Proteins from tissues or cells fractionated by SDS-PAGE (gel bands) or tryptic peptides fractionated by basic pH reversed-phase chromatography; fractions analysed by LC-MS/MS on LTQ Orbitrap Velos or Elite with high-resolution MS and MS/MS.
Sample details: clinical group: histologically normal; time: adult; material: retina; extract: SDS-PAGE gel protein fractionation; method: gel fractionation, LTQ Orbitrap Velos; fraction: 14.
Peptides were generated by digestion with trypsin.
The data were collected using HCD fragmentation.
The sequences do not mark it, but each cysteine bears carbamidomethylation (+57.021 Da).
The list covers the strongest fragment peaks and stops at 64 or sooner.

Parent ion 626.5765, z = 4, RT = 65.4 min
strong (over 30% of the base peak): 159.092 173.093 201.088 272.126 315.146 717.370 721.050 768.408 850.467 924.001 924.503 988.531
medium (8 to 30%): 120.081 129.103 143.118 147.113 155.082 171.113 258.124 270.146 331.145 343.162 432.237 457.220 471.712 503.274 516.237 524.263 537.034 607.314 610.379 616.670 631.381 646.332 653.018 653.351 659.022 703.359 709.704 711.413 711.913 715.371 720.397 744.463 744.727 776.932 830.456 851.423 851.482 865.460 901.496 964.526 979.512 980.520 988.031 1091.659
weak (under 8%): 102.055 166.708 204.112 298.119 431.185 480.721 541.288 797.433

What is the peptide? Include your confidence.
AEAAWQFFMSDKPLHLAVSLNK
Probability correct: 99%

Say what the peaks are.
147.113 -> y1+, 631.381 -> y6+, 744.463 -> y7+, 1091.659 -> y10+, 610.379 -> y11++, 711.413 -> y13++, 776.932 -> y14++, 850.467 -> y15++, 924.001 -> y16++, 988.031 -> y17++, 659.022 -> y17+++, 721.050 -> y18+++, 744.727 -> y19+++, 768.408 -> y20+++, 201.088 -> b2+, 272.126 -> b3+, 343.162 -> b4+, 129.103 -> y1-H2O+, 979.512 -> y17-NH3++, 173.093 -> a2+, 143.118 -> internal AV-CO, 171.113 -> internal AV, 258.124 -> internal AW, 315.146 -> internal WQ, 457.220 -> internal AAWQ, 102.055 -> imm(E), 120.081 -> imm(F), 159.092 -> imm(W), 711.913 -> y13++ isotope, 924.503 -> y16++ isotope, 988.531 -> y17++ isotope

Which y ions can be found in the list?
y1, y6, y7, y10, y11, y13, y14, y15, y16, y17, y18, y19 and y20.

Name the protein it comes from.
S-arrestin (SAG, P10523), residues 194 to 215.

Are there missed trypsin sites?
Zero missed sites.

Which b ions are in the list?
b2, b3 and b4.